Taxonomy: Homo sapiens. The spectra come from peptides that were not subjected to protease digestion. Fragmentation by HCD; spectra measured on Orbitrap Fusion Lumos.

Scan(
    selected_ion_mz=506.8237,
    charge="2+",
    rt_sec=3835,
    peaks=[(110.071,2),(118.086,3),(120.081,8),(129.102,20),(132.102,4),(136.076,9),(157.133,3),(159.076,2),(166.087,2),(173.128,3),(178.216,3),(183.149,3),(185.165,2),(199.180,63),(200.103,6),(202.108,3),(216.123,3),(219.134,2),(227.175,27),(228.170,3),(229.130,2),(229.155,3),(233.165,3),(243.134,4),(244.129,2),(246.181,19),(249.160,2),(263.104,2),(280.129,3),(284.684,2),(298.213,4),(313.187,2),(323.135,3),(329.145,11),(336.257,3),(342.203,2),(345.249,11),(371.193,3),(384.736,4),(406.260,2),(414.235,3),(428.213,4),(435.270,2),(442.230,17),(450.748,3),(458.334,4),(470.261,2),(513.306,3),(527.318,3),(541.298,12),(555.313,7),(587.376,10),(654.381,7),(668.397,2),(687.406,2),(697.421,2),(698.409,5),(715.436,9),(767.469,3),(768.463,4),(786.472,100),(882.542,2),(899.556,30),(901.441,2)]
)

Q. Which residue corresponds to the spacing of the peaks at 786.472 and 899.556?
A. The spacing comes out at 113.084. That corresponds to leucine or isoleucine (L/I), residue mass 113.084.

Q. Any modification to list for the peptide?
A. None.

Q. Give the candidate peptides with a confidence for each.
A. ILDQKVALL [high, 90%]; else LIASALSKPL [very low, 5%]
Different peptides fit this precursor.

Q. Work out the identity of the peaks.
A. 786.472 (y7), 199.180 (a2), 899.556 (y8), 227.175 (b2), 132.102 (y1), 768.463 (b7), 384.736 (b7++), 298.213 (y3-H2O), 228.170 (int. KV), 342.203 (b3), 470.261 (b4), 697.421 (b6)

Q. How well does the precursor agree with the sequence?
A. The error is 0.0 ppm, given a calculated m/z of 506.8237.

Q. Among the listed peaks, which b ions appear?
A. b2, b3, b4, b6 and b7.